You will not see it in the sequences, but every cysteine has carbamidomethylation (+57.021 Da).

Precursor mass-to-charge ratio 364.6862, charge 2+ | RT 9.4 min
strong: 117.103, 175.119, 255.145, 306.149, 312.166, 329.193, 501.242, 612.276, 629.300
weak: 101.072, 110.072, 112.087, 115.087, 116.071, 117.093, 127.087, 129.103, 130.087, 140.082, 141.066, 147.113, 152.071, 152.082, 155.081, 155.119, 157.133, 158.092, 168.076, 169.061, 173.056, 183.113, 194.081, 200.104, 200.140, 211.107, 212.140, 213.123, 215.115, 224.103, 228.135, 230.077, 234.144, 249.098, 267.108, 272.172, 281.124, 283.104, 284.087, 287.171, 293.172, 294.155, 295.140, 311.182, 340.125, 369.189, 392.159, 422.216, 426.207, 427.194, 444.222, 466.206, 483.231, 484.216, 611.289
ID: VQGDGPR - 99%
Calculated mass: 727.3613 Da; Precursor error: -4.7 ppm; Share of listed intensity explained: 70%; Bond coverage: 6 of 6; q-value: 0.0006; Observed mass: 727.358 Da
Peak labels: y3 329.193 | y5 501.242 | y1 175.119 | y6-NH3 612.276 | y3-NH3 312.166 | y6 629.300 | y2-NH3 255.145 | y6-H2O 2+ 306.149 | y2 272.172 | b2-NH3 211.107 | y1-NH3 158.092 | y4 444.222 | internal-GP 155.081 | internal-GP-CO 127.087 | y5-NH3 484.216 | b2 228.135 | y4-NH3 427.194 | y6-H2O 611.289 | imm Q 101.072 | imm R-NH3 112.087 | internal-GD 173.056 | y5-H2O 483.231 | a2 200.140 | y3-H2O 311.182 | y4-H2O 426.207 | internal-GDG 230.077

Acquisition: The sample was sourced from Drosophila melanogaster. The study asks how Drosophila Neuroligin 2 (DNlg2) controls F-actin assembly at the neuromuscular junction. Mass spectrometry was used to find DNlg2-interacting proteins. One experiment used GFP-Trap pull-down of EGFP-tagged DNlg2 against a GFP-only control. The other used GST pull-downs of the extracellular and intracellular DNlg2 fragments incubated with adult fly head lysate. Conditions of this sample: extract: affinity pull-down. Digestion protease: trypsin. The measurements used Q Exactive as the mass spectrometer and HCD for fragmentation.